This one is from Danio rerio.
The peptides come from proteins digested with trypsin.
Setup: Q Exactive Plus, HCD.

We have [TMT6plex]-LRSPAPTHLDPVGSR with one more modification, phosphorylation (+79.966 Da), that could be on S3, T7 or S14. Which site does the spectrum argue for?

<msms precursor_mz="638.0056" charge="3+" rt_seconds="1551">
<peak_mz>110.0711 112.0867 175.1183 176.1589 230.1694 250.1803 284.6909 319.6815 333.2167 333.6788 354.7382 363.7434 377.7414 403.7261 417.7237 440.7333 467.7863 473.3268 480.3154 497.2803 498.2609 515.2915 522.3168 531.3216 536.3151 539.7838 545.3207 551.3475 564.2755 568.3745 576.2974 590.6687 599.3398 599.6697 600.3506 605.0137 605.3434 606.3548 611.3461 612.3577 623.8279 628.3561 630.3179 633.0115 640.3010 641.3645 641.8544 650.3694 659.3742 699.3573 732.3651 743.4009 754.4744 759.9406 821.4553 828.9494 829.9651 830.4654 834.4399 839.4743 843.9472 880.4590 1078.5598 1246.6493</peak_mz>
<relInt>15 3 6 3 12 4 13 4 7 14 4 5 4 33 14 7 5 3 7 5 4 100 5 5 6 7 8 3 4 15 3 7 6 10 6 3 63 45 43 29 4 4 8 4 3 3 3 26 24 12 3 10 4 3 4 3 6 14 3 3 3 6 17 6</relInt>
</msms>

The modified residue is S3: [TMT6plex]-LRS[Phospho]PAPTHLDPVGSR. The signal assigned to b_3(2+) at 333.6788, b_5(2+) at 417.7237 and y_10 at 1078.5598 is compatible with S3 and not with T7. There is a fit between b_3(2+) at 333.6788, y_5 at 515.2915 and y_10 at 1078.5598 and S3, and none between b_3(2+) at 333.6788, y_5 at 515.2915 and y_10 at 1078.5598 and S14.

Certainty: 0.99
Fragment ions:
Imm-H: 110.0711
Imm-R-17: 112.0867
y_1: 175.1183
whole tag: 230.1694
b_2(2+): 250.1803
b_3-98(2+): 284.6909
b_4-98(2+): 333.2167
b_3(2+): 333.6788
b_5(2+): 417.7237
y_8(2+): 440.7333
b_7-98(2+): 467.7863
y_5-18: 497.2803
y_5-17: 498.2609
y_5: 515.2915
b_8-98(2+): 536.3151
y_10(2+): 539.7838
int(PTHLD): 564.2755
b_3-98: 568.3745
b_8-18(2+): 576.2974
precursor-98(3+): 605.3434
y_12(2+): 623.8279
y_6: 630.3179
b_10-98(2+): 650.3694
b_10(2+): 699.3573
y_7: 743.4009
b_5: 834.4399
y_8: 880.4590
y_10: 1078.5598
y_12: 1246.6493